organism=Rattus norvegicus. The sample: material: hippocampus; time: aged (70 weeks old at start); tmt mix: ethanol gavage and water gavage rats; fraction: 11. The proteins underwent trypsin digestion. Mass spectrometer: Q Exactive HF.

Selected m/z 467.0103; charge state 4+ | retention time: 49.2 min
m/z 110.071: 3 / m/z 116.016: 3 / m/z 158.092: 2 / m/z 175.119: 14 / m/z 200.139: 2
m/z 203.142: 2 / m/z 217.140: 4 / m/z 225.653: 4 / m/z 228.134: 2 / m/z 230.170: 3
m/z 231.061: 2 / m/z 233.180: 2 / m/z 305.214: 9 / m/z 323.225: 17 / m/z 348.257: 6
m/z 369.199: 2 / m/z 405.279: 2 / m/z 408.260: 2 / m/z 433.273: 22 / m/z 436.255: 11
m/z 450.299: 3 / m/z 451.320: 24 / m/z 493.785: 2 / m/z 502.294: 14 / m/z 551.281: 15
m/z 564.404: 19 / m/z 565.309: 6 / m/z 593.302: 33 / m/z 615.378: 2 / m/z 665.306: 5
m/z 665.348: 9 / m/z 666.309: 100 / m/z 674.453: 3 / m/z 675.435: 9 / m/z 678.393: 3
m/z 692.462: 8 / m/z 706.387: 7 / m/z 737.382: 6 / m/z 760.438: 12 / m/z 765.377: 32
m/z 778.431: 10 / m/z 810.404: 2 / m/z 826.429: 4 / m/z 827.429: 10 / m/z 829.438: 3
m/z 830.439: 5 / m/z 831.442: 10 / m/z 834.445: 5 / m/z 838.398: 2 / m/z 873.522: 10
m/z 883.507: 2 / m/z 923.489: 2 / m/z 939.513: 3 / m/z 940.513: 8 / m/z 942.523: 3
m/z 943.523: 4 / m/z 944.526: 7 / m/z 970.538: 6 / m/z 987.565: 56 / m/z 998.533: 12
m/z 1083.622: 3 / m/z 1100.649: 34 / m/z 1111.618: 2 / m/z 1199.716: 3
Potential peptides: {"[TMTpro]-MDLYLSNC[Carbamidomethyl]LK[TMTpro]": 0.99}
Modifications: a TMTpro tag on the N-terminus, carbamidomethylation on C8 and a TMTpro tag on K10; Monoisotopic mass: 1864.0084 Da; Precursor error: +2.0 ppm; Intensity explained: 17%
Interpreted peaks: {"305.214": "whole tag", "408.260": "a1", "436.255": "b1", "451.320": "y1", "551.281": "b2", "564.404": "y2", "706.387": "y9-H2O 2+", "827.429": "b4", "940.513": "b5"}